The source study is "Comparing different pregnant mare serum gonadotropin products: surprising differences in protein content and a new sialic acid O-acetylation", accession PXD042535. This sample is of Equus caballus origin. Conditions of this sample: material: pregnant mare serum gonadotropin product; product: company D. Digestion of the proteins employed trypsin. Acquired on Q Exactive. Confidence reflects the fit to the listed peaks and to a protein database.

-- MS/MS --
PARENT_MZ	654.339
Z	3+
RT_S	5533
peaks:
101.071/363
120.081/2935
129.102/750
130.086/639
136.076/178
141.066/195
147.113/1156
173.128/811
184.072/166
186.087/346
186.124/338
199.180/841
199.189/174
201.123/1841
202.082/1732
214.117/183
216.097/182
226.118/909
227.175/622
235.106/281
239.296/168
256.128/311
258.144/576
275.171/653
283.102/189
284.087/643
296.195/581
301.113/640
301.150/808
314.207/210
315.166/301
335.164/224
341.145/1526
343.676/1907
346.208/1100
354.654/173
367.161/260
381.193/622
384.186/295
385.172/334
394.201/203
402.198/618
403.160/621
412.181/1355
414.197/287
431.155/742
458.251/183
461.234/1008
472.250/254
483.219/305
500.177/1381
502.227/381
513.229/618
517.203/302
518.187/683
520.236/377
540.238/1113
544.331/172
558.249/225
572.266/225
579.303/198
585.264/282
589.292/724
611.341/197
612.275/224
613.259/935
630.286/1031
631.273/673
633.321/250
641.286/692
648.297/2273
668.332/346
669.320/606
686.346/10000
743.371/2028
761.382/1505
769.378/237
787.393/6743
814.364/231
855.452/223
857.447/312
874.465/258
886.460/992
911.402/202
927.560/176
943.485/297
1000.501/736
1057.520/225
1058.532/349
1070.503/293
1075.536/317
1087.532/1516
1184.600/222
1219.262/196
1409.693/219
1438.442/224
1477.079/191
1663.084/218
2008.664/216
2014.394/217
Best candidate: QGDFSLLLSNVTPQDAQK [99%]
PTMs: none | Formula: C85H137N23O30 | Intensity explained: 82% | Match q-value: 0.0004 | Source protein: ICOS ligand (ICOSLG, A0A9L0TUF8) | Position in protein: 96-113 | Taxon: Equus caballus | Observed mass: 1959.995 Da
Peak identities: a1 = 101.07; immonium F = 120.08; y1-H2O = 129.10; y1-NH3 = 130.09; y1 = 147.11; int(SL-CO) = 173.13; int(SN-H2O) = 184.07; b2 = 186.09; int(NV-CO) = 186.12; int(LL-CO) = 199.18; int(SL) = 201.12; int(SN) = 202.08; int(NV) = 214.12; int(PQ) = 226.12; int(LL) = 227.18; int(FS) = 235.11; y2-NH3 = 258.14; y2 = 275.17; b3-H2O = 283.10; b3-NH3 = 284.09; int(SLL-H2O) = 296.20; b3 = 301.11; int(SNV) = 301.15; int(SLL) = 314.21; int(LSN) = 315.17; y6-NH3^2+ = 335.16; int(PQD) = 341.15; y6^2+ = 343.68; y3 = 346.21; y7^2+ = 394.20; int(SNVT) = 402.20; int(PQDA) = 412.18; b4-NH3 = 431.16; y4 = 461.23; b5-H2O = 517.20; b5-NH3 = 518.19; int(PQDAQ) = 540.24; y5-NH3 = 572.27; y5 = 589.29; b6-H2O = 630.29; b6-NH3 = 631.27; b6 = 648.30; y6-H2O = 668.33; y6-NH3 = 669.32; y6 = 686.35; b7-H2O = 743.37; b7 = 761.38; y7-H2O = 769.38; y7 = 787.39; b8 = 874.47; y8 = 886.46; b9-H2O = 943.49; y9 = 1000.50; b10-H2O = 1057.52; y10-NH3 = 1070.50; b10 = 1075.54; y10 = 1087.53